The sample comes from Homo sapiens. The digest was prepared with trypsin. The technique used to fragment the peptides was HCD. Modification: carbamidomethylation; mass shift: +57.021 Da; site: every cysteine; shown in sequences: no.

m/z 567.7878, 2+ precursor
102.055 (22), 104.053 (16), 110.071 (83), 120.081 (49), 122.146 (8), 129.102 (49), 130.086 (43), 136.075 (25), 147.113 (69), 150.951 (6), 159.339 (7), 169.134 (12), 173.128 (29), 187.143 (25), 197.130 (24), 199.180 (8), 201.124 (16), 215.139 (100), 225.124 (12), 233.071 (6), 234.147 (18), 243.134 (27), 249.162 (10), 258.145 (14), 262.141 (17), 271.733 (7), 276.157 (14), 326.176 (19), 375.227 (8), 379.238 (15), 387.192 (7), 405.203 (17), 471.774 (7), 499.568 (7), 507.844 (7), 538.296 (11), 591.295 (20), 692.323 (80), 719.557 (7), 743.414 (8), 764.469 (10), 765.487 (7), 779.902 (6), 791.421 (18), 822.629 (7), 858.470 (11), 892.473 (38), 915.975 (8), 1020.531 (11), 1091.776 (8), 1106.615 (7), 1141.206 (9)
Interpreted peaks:
ion	m/z
a1	102.055
y1-H2O	129.102
y1-NH3	130.086
y1	147.113
a2	215.139
b2-H2O	225.124
b2	243.134
y2-H2O	258.145
y2	276.157
b3-H2O	326.176
y3-H2O	387.192
y3	405.203
y5	692.323
Best hit: ELTVTWEEK, confident, 99%
Modifications: none; Precursor error: +0.5 ppm; Protein: Kinesin-like protein KIF13A (KIF13A, Q9H1H9); Observed mass: 1133.561 Da; Residues whose order the peaks leave open: E1-L2, T3-V4, T5-W6